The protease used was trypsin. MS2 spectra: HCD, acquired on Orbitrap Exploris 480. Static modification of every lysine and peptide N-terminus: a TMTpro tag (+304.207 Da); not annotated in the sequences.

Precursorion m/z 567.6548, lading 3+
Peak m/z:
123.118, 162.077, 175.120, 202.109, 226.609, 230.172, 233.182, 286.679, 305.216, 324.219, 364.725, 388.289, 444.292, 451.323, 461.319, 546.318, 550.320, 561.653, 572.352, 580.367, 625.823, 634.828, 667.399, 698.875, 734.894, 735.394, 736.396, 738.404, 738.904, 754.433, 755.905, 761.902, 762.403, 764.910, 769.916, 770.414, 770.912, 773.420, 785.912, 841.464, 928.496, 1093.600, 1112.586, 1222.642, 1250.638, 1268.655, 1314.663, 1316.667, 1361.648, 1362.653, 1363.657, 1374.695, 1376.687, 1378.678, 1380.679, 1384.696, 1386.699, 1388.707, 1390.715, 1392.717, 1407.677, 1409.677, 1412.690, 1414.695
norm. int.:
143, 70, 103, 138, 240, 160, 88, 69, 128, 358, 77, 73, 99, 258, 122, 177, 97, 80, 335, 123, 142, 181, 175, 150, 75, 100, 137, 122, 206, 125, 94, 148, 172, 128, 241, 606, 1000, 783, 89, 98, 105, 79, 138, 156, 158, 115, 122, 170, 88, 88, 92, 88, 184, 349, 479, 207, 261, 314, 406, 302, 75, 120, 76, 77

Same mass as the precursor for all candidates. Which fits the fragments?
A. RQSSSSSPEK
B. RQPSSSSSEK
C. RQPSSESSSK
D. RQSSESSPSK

Select B (RQPSSSSSEK). Count of matched b and y ions: 6 for A, 10 for B, 7 for C and 5 for D.

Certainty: 0.99
Identified fragments: b2-NH3++ (286.679); cleaved tag (305.216); y1 (451.323); b1 (461.319); p-H2O+++ (561.653); b2-NH3 (572.352); y2 (580.367); b9++ (625.823); y3 (667.399); y4 (754.433); y5 (841.464); y6 (928.496); y8 (1112.586); y9-H2O (1222.642); b9 (1250.638)